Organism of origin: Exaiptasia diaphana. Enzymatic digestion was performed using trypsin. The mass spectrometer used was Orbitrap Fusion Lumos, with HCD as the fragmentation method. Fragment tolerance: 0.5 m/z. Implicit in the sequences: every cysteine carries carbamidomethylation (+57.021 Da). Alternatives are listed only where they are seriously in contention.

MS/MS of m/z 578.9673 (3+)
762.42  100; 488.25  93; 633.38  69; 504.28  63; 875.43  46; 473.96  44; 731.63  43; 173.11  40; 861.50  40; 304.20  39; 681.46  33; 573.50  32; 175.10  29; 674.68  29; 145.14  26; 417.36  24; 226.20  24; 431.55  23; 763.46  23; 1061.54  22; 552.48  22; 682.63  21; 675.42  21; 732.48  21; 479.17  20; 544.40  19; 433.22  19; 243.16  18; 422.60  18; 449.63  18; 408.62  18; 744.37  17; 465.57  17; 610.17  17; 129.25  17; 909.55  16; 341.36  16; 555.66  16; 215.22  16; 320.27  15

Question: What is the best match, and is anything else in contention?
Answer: {"TATPQQAQEVHQQLR": 0.99}

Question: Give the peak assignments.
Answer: 145.14 is a2 | 173.11 is b2 | 175.10 is y1 | 304.20 is y7 3+ | 488.25 is y12 3+ | 544.40 is y4 | 681.46 is y5 | 731.63 is y12 2+ | 762.42 is y6-H2O | 763.46 is y6-H2O iso1 | 909.55 is y7

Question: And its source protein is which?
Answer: Triosephosphate isomerase (A0A913Y7B0), residues 174 to 188.

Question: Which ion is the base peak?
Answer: m/z 762.42 is identified as y6-H2O, representing the last 6 residues (VHQQLR), charge 1+ after loss of water.

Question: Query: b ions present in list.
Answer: b2.

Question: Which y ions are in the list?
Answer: y1, y4, y5, y7 and y12.